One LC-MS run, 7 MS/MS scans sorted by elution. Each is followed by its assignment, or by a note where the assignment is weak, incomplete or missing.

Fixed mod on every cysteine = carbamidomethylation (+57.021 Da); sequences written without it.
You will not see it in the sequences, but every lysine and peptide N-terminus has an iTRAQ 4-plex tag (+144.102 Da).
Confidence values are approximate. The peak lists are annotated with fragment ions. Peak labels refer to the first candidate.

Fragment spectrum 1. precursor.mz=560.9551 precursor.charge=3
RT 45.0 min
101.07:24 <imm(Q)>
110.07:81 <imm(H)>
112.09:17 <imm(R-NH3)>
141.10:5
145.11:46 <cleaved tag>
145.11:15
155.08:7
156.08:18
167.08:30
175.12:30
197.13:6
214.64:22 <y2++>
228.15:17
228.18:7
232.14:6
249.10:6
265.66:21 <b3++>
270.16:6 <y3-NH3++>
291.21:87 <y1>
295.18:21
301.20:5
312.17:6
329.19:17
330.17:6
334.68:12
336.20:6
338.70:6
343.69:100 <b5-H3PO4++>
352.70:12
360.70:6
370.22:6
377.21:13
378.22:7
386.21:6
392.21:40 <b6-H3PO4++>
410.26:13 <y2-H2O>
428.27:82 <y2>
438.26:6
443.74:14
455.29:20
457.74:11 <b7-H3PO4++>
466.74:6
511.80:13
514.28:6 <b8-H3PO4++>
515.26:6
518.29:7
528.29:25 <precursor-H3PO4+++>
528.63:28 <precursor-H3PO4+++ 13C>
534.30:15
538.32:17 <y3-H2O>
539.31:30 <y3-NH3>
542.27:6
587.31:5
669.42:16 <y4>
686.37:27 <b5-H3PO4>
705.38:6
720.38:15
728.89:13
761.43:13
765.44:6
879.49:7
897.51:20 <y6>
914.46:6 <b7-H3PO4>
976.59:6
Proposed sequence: QTRSS[Phospho]PMLQHK
How sure: fairly high, 95%
Competing matches: none found
Mods: phosphorylation on S5
Molecular formula: C62[13C]6H118N21[15N]2O22PS
Protein: Girdin (Ccdc88a, Q5SNZ0)
Taxon: Mus musculus
Order not fixed by the main ion series: Q1-R3, S4-S5, P6-M7, L8-Q9

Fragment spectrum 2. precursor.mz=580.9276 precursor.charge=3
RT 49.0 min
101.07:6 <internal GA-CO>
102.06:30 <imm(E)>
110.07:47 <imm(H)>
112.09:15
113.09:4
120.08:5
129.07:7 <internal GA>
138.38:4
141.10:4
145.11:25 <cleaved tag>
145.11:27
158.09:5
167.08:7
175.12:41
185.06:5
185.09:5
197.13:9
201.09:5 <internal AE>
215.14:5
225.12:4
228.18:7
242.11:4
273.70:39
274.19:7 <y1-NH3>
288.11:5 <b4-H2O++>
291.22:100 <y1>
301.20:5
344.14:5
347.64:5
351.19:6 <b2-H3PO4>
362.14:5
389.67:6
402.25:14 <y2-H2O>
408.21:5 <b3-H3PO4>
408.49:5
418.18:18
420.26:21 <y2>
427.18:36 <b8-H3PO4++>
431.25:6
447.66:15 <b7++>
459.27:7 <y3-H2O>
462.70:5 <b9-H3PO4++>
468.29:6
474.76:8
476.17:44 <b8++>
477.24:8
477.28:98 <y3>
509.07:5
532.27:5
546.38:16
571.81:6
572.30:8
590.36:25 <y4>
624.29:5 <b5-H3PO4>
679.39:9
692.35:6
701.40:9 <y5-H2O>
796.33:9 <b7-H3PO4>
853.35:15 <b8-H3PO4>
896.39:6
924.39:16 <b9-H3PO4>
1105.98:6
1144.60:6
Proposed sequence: S[Phospho]HGSEGDGAEIGEK
How sure: fairly high, 85%
Competing matches: SHGS[Phospho]EGDGAEIGEK (very low, 15%)
These differ only in where the modification sits.
Mods: phosphorylation on S1
Molecular formula: C62[13C]6H110N19[15N]2O30P
Protein: Cytoplasmic dynein 2 light intermediate chain 1 (Dync2li1, Q8K0T2)
Taxon: Mus musculus
Order not fixed by the main ion series: S1-D7, A9-E10

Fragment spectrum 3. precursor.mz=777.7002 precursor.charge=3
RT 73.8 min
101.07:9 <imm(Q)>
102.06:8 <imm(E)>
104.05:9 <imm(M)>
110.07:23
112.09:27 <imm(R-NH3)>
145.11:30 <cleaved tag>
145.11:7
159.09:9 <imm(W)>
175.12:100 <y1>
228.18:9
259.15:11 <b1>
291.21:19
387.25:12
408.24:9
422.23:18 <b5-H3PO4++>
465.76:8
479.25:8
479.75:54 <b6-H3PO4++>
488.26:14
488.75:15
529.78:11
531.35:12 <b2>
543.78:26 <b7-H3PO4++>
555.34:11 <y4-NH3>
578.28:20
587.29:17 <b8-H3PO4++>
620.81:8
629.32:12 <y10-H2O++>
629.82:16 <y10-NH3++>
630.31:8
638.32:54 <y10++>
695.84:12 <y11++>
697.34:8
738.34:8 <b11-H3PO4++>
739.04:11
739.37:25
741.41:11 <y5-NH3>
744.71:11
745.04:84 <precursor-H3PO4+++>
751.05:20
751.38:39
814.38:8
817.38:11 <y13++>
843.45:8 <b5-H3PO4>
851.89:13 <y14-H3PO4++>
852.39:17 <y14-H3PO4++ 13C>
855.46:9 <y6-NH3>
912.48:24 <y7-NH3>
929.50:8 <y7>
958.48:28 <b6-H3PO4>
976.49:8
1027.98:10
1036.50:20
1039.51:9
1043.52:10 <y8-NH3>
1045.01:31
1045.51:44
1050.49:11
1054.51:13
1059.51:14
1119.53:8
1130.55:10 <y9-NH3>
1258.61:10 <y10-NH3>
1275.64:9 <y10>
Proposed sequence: NKS[Phospho]NEDQSMGNWQIRR
How sure: high, 99%
Competing matches: none found
Mods: phosphorylation on S3
Molecular formula: C87[13C]6H152N31[15N]2O33PS
Protein: Prelamin-A/C (Lmna, P48678)
Taxon: Mus musculus
Order not fixed by the main ion series: N4-E5, Q7-M9, G10-R15

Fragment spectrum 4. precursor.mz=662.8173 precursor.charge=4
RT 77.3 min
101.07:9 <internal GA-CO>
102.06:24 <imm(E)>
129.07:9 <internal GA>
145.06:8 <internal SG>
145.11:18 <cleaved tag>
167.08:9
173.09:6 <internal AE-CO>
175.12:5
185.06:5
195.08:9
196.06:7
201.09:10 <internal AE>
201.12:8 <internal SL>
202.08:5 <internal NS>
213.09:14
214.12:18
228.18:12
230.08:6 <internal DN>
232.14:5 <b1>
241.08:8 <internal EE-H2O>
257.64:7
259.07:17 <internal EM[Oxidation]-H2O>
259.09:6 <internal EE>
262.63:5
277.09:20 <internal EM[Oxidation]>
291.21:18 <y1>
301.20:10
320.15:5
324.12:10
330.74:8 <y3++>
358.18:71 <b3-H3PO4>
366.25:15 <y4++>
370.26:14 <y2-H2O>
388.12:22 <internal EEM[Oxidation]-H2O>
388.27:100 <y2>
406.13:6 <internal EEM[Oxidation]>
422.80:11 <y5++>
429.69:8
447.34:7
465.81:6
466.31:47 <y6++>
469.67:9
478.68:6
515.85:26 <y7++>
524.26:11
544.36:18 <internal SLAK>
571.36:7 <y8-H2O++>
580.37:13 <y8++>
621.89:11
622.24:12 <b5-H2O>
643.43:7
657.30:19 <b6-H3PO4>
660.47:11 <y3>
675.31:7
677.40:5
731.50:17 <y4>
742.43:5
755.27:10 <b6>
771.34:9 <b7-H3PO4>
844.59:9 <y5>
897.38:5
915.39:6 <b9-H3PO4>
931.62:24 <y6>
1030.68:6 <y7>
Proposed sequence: SGS[Phospho]PSDNSGAEEM[Oxidation]EVSLAKPK
How sure: high, 98%
Competing matches: none found
Mods: phosphorylation on S3 and oxidation on M13
Molecular formula: C98[13C]9H179N27[15N]3O43PS
Protein: RAC-alpha serine/threonine-protein kinase (Akt1, P31750)
Taxon: Mus musculus
Order not fixed by the main ion series: G2-D6, N7-M13

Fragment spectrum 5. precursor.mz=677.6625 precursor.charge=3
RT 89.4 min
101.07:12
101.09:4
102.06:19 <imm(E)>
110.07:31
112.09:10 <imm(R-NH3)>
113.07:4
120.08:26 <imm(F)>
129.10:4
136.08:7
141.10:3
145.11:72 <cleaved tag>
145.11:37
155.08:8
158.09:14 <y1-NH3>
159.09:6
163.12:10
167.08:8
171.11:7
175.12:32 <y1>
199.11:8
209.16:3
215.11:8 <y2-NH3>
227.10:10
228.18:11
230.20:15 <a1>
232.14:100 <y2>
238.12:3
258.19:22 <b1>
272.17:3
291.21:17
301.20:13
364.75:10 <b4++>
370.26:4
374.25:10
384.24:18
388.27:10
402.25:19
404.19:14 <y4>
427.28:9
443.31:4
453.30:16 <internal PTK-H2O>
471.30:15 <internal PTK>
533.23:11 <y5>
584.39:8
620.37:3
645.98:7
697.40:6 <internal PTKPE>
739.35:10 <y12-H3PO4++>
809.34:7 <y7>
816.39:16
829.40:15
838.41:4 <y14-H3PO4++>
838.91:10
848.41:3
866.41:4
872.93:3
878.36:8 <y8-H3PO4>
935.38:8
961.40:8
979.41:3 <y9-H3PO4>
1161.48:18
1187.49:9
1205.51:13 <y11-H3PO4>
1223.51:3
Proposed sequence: LPTKPETS[Phospho]FEEGDGR
How sure: fairly high, 90%
Competing matches: LPTKPET[Phospho]SFEEGDGR (very low, 10%)
These differ only in where the modification sits.
Mods: phosphorylation on S8
Molecular formula: C79[13C]6H136N21[15N]2O32P
Protein: Liprin-beta-1 (Ppfibp1, Q8C8U0)
Taxon: Mus musculus
Order not fixed by the main ion series: P2-K4, P5-S8, F9-E10, G12-D13

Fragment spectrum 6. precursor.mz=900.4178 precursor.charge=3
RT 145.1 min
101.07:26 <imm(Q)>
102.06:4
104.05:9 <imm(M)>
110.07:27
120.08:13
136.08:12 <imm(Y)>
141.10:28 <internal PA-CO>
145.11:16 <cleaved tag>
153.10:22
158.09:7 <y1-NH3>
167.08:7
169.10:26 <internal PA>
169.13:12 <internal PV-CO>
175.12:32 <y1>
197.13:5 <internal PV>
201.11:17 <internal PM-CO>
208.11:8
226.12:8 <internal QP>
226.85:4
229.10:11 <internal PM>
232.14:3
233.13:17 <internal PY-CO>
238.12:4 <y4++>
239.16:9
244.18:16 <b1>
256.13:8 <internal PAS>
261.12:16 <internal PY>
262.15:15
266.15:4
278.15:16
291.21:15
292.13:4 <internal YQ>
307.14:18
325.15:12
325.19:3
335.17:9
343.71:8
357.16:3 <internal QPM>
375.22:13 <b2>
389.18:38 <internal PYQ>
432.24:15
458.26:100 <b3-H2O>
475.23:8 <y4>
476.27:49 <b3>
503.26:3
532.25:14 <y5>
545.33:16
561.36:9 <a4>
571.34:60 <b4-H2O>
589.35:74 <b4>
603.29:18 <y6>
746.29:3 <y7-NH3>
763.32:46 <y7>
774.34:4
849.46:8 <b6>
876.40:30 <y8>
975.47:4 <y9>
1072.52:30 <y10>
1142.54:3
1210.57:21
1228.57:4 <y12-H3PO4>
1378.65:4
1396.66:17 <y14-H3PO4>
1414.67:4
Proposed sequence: VMTIPYQPMPASS[Phospho]PVICAGGQDR
How sure: medium, 80%
Competing matches: VMTIPYQPMPAS[Phospho]SPVICAGGQDR (very low, 15%)
These differ only in where the modification sits.
Protein: Poly(rC)-binding protein 1 (Pcbp1, P60335)
Taxon: Mus musculus

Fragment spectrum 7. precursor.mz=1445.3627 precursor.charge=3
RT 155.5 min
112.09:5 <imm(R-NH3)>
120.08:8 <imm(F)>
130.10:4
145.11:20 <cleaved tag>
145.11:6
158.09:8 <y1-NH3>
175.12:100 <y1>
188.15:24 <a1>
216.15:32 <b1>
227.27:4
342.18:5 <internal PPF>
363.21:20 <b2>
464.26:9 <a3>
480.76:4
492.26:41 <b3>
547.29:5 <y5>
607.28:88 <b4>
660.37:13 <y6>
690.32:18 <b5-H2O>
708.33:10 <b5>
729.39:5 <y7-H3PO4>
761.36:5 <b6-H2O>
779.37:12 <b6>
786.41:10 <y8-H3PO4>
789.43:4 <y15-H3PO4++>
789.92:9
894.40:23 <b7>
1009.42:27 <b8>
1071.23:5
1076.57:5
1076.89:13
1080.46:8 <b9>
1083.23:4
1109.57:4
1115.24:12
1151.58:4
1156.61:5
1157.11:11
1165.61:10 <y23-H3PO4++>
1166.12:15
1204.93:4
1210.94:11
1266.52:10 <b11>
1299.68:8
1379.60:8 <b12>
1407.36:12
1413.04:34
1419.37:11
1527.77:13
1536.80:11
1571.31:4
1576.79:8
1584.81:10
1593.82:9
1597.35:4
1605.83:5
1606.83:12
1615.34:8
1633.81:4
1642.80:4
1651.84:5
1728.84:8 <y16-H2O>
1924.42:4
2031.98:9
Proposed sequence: AFEDTADDAGELIEERPPFPAATAPLAQPERGS[Phospho]LGSLDR
How sure: fairly high, 90%
Competing matches: none found
Mods: phosphorylation on S33
Molecular formula: C182[13C]3H290N50[15N]O67P
Protein: Splicing regulator ARVCF (Arvcf, P98203)
Taxon: Mus musculus
Order not fixed by the main ion series: G10-E11, I13-S33, G35-D38

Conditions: Taxonomy: Mus musculus. Urea/thiourea lysis, reduction/alkylation, trypsin digestion, 4-plex iTRAQ labelling, phosphopeptide enrichment into single, multi and non-phosphorylated pools, offline HILIC fractionation (10 fractions), DDA on Q Exactive Plus. The sample: material: primary astrocytes; extract: singly phosphorylated peptides; fraction: 2. The proteins underwent trypsin digestion.